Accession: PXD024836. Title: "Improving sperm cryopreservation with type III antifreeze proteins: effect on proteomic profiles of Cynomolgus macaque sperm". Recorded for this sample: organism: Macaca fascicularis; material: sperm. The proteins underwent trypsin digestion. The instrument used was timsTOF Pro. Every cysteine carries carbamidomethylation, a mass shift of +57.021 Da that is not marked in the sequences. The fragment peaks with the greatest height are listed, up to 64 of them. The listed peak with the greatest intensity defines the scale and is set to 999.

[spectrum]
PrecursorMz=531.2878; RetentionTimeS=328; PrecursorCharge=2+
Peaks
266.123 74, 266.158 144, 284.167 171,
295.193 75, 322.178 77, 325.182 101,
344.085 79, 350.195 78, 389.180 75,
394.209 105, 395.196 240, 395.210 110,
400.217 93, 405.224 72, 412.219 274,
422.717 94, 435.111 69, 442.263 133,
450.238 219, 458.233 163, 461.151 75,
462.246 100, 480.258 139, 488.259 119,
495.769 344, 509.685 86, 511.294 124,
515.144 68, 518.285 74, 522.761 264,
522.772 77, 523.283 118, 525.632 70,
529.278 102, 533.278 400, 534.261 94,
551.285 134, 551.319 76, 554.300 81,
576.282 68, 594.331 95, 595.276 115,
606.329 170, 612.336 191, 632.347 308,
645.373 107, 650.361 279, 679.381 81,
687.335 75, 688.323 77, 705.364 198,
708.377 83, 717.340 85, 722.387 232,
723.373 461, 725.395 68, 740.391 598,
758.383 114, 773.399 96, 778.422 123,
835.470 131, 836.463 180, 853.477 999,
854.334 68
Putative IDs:
1) AHLQTVQHK (confidence 0.50)
2) AHIQTVQHK (confidence 0.50)
Leucine and isoleucine cannot be told apart here.
Measured neutral mass: 1060.561 Da
Assignments, taking the likeliest candidate: {"266.12": "internal-QH", "266.16": "y2-H2O", "284.17": "y2", "322.18": "b3", "395.20": "y3-NH3", "412.22": "y3", "450.24": "b4", "458.23": "b8^2", "495.77": "y8^2", "511.29": "y4", "522.77": "p-NH3^2", "533.28": "b5-H2O", "534.26": "b5-NH3", "551.29": "b5", "594.33": "y5-H2O", "612.34": "y5", "632.35": "b6-H2O", "722.39": "y6-H2O", "723.37": "y6-NH3", "740.39": "y6", "835.47": "y7-H2O", "853.48": "y7"}